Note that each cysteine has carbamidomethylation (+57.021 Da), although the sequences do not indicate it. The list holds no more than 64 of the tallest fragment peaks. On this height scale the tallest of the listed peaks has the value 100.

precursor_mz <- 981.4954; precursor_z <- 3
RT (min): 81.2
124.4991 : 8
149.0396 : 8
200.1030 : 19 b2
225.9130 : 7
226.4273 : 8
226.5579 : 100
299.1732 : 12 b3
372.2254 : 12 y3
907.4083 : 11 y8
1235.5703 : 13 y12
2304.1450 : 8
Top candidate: AQVVVDEIKAAGGDALAVGGDVSADDFPQK
Certainty: 60%

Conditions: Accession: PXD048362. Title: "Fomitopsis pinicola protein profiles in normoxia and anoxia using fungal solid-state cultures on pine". This sample is of Fomitopsis pinicola origin. The peptides come from proteins digested with trypsin. The measurements were made on Orbitrap Exploris 480.